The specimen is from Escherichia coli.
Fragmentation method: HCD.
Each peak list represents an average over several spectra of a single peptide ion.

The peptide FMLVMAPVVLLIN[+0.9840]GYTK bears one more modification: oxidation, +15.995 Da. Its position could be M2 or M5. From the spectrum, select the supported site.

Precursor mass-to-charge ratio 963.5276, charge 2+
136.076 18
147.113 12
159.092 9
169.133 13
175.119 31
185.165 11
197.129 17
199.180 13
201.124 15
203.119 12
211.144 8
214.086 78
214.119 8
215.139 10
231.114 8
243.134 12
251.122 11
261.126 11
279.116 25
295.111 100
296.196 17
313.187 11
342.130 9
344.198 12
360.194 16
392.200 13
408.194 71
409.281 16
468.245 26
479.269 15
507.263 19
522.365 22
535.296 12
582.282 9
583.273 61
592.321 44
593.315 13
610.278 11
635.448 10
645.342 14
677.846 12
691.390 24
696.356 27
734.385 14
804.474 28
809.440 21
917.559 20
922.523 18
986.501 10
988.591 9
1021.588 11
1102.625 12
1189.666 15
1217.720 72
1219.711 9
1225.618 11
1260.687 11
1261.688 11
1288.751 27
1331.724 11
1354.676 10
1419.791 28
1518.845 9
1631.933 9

M2 fits b2 at 295.111, b3 at 408.194 and y13 at 1419.791; the alternative, M5, fails to. The site is M2, and the peptide is written FM[+15.9949]LVMAPVVLLIN[+0.9840]GYTK.

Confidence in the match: almost certain
Identified fragments:
136.08 imm Y
147.11 y1
169.13 internal PV-CO
197.13 internal PV
231.11 b2-CH4SO
261.13 internal M[+15.9949]L
295.11 b2
296.20 internal PVV
344.20 b3-CH4SO
360.19 internal M[+15.9949]LV
408.19 b3
409.28 internal PVVL
468.25 y4
479.27 a4
507.26 b4
522.37 internal PVVLL
583.27 y5
635.45 internal PVVLLI
645.34 b6-CH4SO
696.36 y6
809.44 y7
922.52 y8
1021.59 y9
1217.72 y11
1288.75 y12
1419.79 y13
1631.93 y15